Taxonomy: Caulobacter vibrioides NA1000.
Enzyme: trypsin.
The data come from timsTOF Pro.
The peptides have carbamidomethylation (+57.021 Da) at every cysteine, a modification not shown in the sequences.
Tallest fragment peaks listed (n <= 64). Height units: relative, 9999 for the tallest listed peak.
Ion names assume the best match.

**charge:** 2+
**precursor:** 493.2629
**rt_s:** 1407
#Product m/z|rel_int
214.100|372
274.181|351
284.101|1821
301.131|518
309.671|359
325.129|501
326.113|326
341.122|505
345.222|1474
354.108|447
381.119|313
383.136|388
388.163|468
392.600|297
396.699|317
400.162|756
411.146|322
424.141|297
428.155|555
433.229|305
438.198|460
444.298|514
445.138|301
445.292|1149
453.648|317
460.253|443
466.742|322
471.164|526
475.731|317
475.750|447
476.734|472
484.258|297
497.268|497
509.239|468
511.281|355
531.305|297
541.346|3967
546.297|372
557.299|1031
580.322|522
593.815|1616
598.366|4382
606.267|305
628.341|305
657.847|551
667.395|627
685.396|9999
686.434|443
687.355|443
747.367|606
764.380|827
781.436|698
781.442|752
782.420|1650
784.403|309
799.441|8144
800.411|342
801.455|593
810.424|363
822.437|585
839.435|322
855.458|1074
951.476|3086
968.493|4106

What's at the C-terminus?
Arginine, symbol R.

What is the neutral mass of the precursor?
Applying (m/z − 1.00728) × 2 yields 984.511 Da.

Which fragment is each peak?
685.396 = y7, 799.441 = y8, 598.366 = y6, 541.346 = y5, 284.101 = b2-NH3, 782.420 = y8-NH3, 345.222 = y3, 781.436 = y8-H2O, 667.395 = y7-H2O, 428.155 = b4-NH3, 301.131 = b2, 444.298 = y4, 388.163 = b3, 484.258 = precursor-H2O 2+

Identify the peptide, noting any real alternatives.
- WNSGPVAVR [confident]